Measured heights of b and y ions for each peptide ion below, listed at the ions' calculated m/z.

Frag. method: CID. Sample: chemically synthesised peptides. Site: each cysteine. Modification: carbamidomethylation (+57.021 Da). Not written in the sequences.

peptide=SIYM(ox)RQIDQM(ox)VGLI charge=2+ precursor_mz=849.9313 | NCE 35
245.186 = 3 (y2)
302.207 = 9 (y3)
364.187 = 4 (b3)
401.276 = 29 (y4)
511.222 = 6 (b4)
512.250 = 4 (b8++)
548.311 = 48 (y5)
576.279 = 11 (b9++)
649.797 = 164 (b10++)
667.323 = 65 (b5)
668.342 = 19 (y11++)
676.370 = 77 (y6)
699.331 = 148 (b11++)
727.842 = 251 (b12++)
749.873 = 111 (y12++)
784.384 = 999 (b13++)
791.397 = 94 (y7)
795.382 = 60 (b6)
806.415 = 29 (y13++)
904.481 = 21 (y8)
908.466 = 200 (b7)
1023.493 = 115 (b8)
1032.539 = 19 (y9)
1151.551 = 97 (b9)
1188.641 = 15 (y10)
1298.587 = 97 (b10)
1335.676 = 12 (y11)
1397.655 = 68 (b11)
1454.677 = 23 (b12)
1498.739 = 3 (y12)
1567.761 = 1 (b13)

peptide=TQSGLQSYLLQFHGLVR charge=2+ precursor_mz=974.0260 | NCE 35
274.187 = 9 (y2)
317.146 = 9 (b3)
374.167 = 21 (b4)
387.271 = 52 (y3)
444.293 = 410 (y4)
485.285 = 11 (y8++)
487.251 = 59 (b5)
541.827 = 6 (y9++)
581.352 = 582 (y5)
615.310 = 52 (b6)
623.359 = 15 (y10++)
702.342 = 56 (b7)
728.420 = 908 (y6)
730.904 = 70 (y12++)
752.383 = 12 (b13++)
787.446 = 95 (y13++)
815.957 = 127 (y14++)
837.436 = 19 (b15++)
856.479 = 999 (y7)
859.473 = 787 (y15++)
865.405 = 50 (b8)
923.502 = 41 (y16++)
969.563 = 61 (y8)
978.489 = 28 (b9)
1082.647 = 802 (y9)
1091.573 = 106 (b10)
1219.632 = 85 (b11)
1245.710 = 513 (y10)
1332.742 = 909 (y11)
1366.700 = 96 (b12)
1460.801 = 420 (y12)
1503.759 = 321 (b13)
1560.781 = 50 (b14)
1573.885 = 39 (y13)
1630.906 = 59 (y14)
1673.865 = 74 (b15)
1717.938 = 148 (y15)
1772.933 = 193 (b16)

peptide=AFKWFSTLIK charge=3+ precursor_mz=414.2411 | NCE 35
147.113 = 22 (y1)
187.144 = 14 (y3++)
219.113 = 108 (b2)
237.668 = 29 (y4++)
260.197 = 52 (y2)
267.147 = 17 (b4++)
281.184 = 37 (y5++)
340.681 = 135 (b5++)
347.208 = 15 (b3)
354.718 = 30 (y6++)
373.281 = 120 (y3)
384.197 = 106 (b6++)
434.721 = 31 (b7++)
447.758 = 13 (y7++)
474.329 = 215 (y4)
491.263 = 17 (b8++)
511.805 = 999 (y8++)
533.287 = 21 (b4)
547.805 = 6 (b9++)
561.361 = 238 (y5)
680.355 = 47 (b5)
708.429 = 11 (y6)
767.388 = 18 (b6)
868.435 = 7 (b7)
894.508 = 26 (y7)
981.519 = 9 (b8)
1022.603 = 1 (y8)

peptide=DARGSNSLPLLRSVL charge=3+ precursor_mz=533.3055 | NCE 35
172.090 = 1 (b3++)
187.071 = 7 (b2)
231.170 = 6 (y2)
244.117 = 2 (b5++)
294.197 = 2 (y5++)
301.138 = 1 (b6++)
318.202 = 8 (y3)
343.172 = 4 (b3)
344.654 = 23 (b7++)
399.266 = 779 (y7++)
400.194 = 38 (b4)
401.196 = 444 (b8++)
449.723 = 38 (b9++)
474.303 = 64 (y4)
487.226 = 10 (b5)
499.324 = 5 (y9++)
506.265 = 55 (b10++)
556.345 = 2 (y10++)
562.807 = 59 (b11++)
587.388 = 45 (y5)
601.269 = 6 (b6)
628.372 = 10 (y12++)
640.857 = 65 (b12++)
684.373 = 110 (b13++)
688.301 = 96 (b7)
700.472 = 18 (y6)
706.423 = 8 (y13++)
733.907 = 999 (b14++)
741.941 = 4 (y14++)
797.524 = 549 (y7)
801.385 = 302 (b8)
898.438 = 1 (b9)
910.608 = 2 (y8)
997.640 = 1 (y9)
1011.522 = 1 (b10)
1198.715 = 1 (y11)

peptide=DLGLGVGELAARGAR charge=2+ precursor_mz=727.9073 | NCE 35
229.118 = 8 (b2)
246.156 = 1 (y2)
286.140 = 21 (b3)
303.178 = 14 (y3)
357.722 = 12 (y7++)
399.224 = 5 (b4)
422.243 = 4 (y8++)
450.754 = 8 (y9++)
456.245 = 13 (b5)
459.279 = 2 (y4)
500.288 = 9 (y10++)
528.799 = 22 (y11++)
530.316 = 4 (y5)
555.314 = 7 (b6)
576.822 = 3 (b12++)
585.341 = 13 (y12++)
601.353 = 9 (y6)
605.333 = 5 (b13++)
612.335 = 2 (b7)
613.852 = 49 (y13++)
640.852 = 4 (b14++)
670.394 = 999 (y14++)
714.437 = 39 (y7)
741.378 = 3 (b8)
843.480 = 6 (y8)
854.462 = 3 (b9)
900.501 = 20 (y9)
925.499 = 3 (b10)
996.536 = 15 (b11)
999.569 = 3 (y10)
1056.591 = 10 (y11)
1152.637 = 17 (b12)
1169.675 = 1 (y12)
1209.659 = 9 (b13)
1226.696 = 1 (y13)
1280.696 = 27 (b14)

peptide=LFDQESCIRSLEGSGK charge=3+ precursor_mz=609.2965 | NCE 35
204.134 = 1 (y2)
239.119 = 1 (y5++)
261.160 = 70 (b2)
339.177 = 2 (y7++)
348.188 = 6 (y4)
376.187 = 25 (b3)
417.227 = 11 (y8++)
473.769 = 13 (y9++)
477.230 = 13 (y5)
504.245 = 11 (b4)
553.785 = 25 (y10++)
575.271 = 13 (b9++)
590.314 = 7 (y6)
597.301 = 56 (y11++)
618.788 = 2 (b10++)
633.288 = 8 (b5)
661.822 = 99 (y12++)
675.330 = 4 (b11++)
677.346 = 9 (y7)
720.320 = 3 (b6)
725.851 = 128 (y13++)
739.851 = 10 (b12++)
768.362 = 1 (b13++)
783.365 = 999 (y14++)
840.388 = 5 (b15++)
856.899 = 146 (y15++)
880.351 = 2 (b7)
946.532 = 1 (y9)
993.435 = 3 (b8)
1149.536 = 1 (b9)
1349.652 = 1 (b11)

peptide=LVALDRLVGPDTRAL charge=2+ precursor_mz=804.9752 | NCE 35
284.197 = 4 (b3)
359.240 = 11 (y3)
365.198 = 1 (y7++)
397.281 = 3 (b4)
440.784 = 4 (b8++)
460.288 = 736 (y4)
469.295 = 2 (b9++)
471.274 = 2 (y9++)
512.308 = 5 (b5)
517.821 = 1 (b10++)
549.325 = 280 (y10++)
575.315 = 7 (y5)
575.335 = 7 (b11++)
606.838 = 4 (y11++)
663.380 = 5 (y12++)
668.409 = 36 (b6)
672.367 = 31 (y6)
698.899 = 12 (y13++)
703.909 = 96 (b13++)
729.389 = 75 (y7)
739.428 = 52 (b14++)
748.433 = 176 (y14++)
781.493 = 24 (b7)
828.457 = 31 (y8)
880.561 = 82 (b8)
937.583 = 31 (b9)
941.541 = 38 (y9)
1034.636 = 5 (b10)
1097.643 = 6 (y10)
1149.663 = 999 (b11)
1212.670 = 1 (y11)
1250.710 = 8 (b12)
1325.754 = 1 (y12)
1396.791 = 1 (y13)
1477.849 = 1 (b14)

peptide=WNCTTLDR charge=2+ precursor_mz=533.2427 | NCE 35
175.119 = 88 (y1)
252.642 = 3 (y4++)
290.146 = 212 (y2)
301.130 = 222 (b2)
303.166 = 1 (y5++)
383.182 = 113 (y6++)
403.230 = 168 (y3)
440.203 = 30 (y7++)
461.160 = 205 (b3)
504.278 = 191 (y4)
562.208 = 27 (b4)
605.325 = 393 (y5)
663.255 = 19 (b5)
765.356 = 999 (y6)
776.340 = 13 (b6)
879.399 = 191 (y7)
891.367 = 65 (b7)

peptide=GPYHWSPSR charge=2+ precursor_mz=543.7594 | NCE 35
155.081 = 10 (b2)
175.119 = 25 (y1)
228.106 = 8 (b4++)
262.151 = 21 (y2)
318.145 = 41 (b3)
321.145 = 1 (b5++)
359.204 = 174 (y3)
364.661 = 4 (b6++)
385.191 = 539 (y6++)
446.236 = 711 (y4)
455.204 = 312 (b4)
466.722 = 166 (y7++)
515.249 = 83 (y8++)
632.315 = 999 (y5)
641.283 = 368 (b5)
728.315 = 150 (b6)
769.374 = 386 (y6)
825.368 = 11 (b7)
912.400 = 37 (b8)
932.437 = 94 (y7)

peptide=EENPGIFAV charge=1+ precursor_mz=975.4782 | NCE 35
336.192 = 5 (y3)
373.135 = 16 (b3)
449.276 = 6 (y4)
470.188 = 1 (b4)
506.297 = 2 (y5)
527.210 = 16 (b5)
603.350 = 999 (y6)
640.294 = 416 (b6)
717.393 = 237 (y7)
787.362 = 382 (b7)
846.436 = 1 (y8)
858.399 = 679 (b8)

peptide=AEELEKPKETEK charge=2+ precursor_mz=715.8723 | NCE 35
201.087 = 13 (b2)
276.155 = 25 (y2)
330.130 = 229 (b3)
350.679 = 1 (b6++)
366.200 = 1 (y6++)
377.203 = 164 (y3)
399.206 = 1 (b7++)
430.248 = 41 (y7++)
443.214 = 114 (b4)
463.253 = 1 (b8++)
494.769 = 8 (y8++)
506.246 = 87 (y4)
551.311 = 286 (y9++)
572.256 = 244 (b5)
578.298 = 11 (b10++)
615.832 = 779 (y10++)
634.341 = 72 (y5)
642.820 = 111 (b11++)
680.354 = 71 (y11++)
700.351 = 46 (b6)
731.393 = 999 (y6)
797.404 = 12 (b7)
859.488 = 608 (y7)
925.499 = 85 (b8)
988.531 = 357 (y8)
1054.542 = 153 (b9)
1101.615 = 137 (y9)
1155.589 = 70 (b10)
1230.658 = 62 (y10)
1284.632 = 173 (b11)

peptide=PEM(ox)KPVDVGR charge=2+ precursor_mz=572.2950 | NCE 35
175.119 = 71 (y1)
227.103 = 110 (b2)
232.140 = 42 (y2)
273.156 = 12 (y5++)
300.147 = 7 (b5++)
321.682 = 10 (y6++)
331.209 = 667 (y3)
374.138 = 208 (b3)
385.730 = 8 (y7++)
407.194 = 1 (b7++)
446.236 = 97 (y4)
456.728 = 7 (b8++)
459.247 = 659 (y8++)
485.239 = 42 (b9++)
502.233 = 245 (b4)
523.769 = 83 (y9++)
545.304 = 54 (y5)
599.286 = 9 (b5)
642.357 = 999 (y6)
698.354 = 41 (b6)
770.452 = 193 (y7)
813.381 = 521 (b7)
912.450 = 40 (b8)
917.487 = 121 (y8)
969.471 = 133 (b9)
1046.530 = 27 (y9)